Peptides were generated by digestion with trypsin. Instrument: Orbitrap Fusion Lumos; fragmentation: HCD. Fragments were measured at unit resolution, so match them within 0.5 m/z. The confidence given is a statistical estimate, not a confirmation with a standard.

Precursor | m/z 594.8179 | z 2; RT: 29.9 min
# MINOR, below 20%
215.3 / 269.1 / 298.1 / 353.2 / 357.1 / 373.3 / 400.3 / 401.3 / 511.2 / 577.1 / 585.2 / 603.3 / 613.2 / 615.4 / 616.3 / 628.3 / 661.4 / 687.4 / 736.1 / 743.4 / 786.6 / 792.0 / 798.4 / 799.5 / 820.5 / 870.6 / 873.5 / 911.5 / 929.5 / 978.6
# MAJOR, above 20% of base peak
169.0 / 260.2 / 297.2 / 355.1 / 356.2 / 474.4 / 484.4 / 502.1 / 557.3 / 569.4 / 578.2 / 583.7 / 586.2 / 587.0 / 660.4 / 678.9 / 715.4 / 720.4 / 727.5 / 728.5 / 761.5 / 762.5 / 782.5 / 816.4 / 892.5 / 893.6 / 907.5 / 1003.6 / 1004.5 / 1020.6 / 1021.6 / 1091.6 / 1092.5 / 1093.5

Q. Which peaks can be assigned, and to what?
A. 260.2 is y2 | 373.3 is y3 | 474.4 is y4 | 603.3 is y5 | 660.4 is y6 | 761.5 is y7 | 892.5 is y8 | 1020.6 is y9 | 1091.6 is y10 | 169.0 is b2 | 297.2 is b3 | 715.4 is b7 | 816.4 is b8 | 929.5 is b9 | 511.2 is b5-H2O | 798.4 is b8-H2O | 911.5 is b9-H2O | 269.1 is a3 | 400.3 is a4 | 687.4 is a7 | 661.4 is y6 isotope | 762.5 is y7 isotope | 893.6 is y8 isotope | 1021.6 is y9 isotope

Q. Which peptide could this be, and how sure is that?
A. PAQMTGETLIK
ID confidence: firm

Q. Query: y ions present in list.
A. y2, y3, y4, y5, y6, y7, y8, y9 and y10.

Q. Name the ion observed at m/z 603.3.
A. m/z 603.3, ion y5, the last 5 residues (ETLIK), charge 1+.